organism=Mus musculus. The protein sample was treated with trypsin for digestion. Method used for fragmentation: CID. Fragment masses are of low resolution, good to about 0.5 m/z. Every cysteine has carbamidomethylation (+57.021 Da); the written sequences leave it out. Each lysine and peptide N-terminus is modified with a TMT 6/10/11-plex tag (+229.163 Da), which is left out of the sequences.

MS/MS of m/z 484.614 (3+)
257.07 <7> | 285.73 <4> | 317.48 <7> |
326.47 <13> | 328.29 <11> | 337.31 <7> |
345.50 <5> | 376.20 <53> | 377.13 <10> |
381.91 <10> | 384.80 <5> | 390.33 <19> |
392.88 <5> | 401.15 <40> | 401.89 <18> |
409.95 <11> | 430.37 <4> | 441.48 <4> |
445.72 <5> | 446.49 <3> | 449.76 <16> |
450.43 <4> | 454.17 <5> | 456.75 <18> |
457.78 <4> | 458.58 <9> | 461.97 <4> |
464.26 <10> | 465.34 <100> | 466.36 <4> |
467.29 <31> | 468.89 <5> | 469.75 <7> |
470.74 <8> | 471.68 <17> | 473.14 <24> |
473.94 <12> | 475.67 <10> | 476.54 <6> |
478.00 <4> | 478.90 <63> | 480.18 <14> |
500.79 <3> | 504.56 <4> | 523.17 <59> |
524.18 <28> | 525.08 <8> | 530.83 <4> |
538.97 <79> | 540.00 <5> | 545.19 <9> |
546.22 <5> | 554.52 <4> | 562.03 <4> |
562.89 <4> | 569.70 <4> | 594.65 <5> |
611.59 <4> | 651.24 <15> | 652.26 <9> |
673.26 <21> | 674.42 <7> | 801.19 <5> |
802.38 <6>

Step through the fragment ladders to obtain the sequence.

Precursor m/z = 484.614, charge = 3+, neutral mass = 1450.820 Da.

The y ions, taken from the C-terminus, build up from water plus a proton (19.018):
y1 376.20: +357.18 = K(+229.16)
y2 523.17: +146.97 = F
y3 651.24: +128.07 = Q
What is left from the last y ion to MH+: 800.59 = a gap, left open

b ladder from the N-terminus, baseline proton = 1.007:
b ion 545.19: +544.18 = perhaps E + W, after taking off the terminal +229.16 (order unknown)
b ion 673.26: +128.07 = Q
b ion 801.19: +127.93 = Q
The whole peptide (MH+ - H2O) lies 632.63 above the last b ion, matching a gap, left open

Putting the steps together: [544.18 Da]QQQFK. This is not a full sequence.

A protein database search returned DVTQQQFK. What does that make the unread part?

544.18 = (+229.16)-DVT (calculated 544.306)
The whole peptide comes to 1450.819 Da, against 1450.820 measured.

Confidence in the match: confident
Peak identities:
328.29: b4-18(2+)
376.20: y1
377.13: y1+i
390.33: y4(2+)
401.15: b5(2+)
454.17: y5(2+)
465.34: b6(2+)
478.90: parent-18(3+)
523.17: y2
524.18: y2+i
538.97: b7(2+)
545.19: b3
651.24: y3
673.26: b4
674.42: b4+i
801.19: b5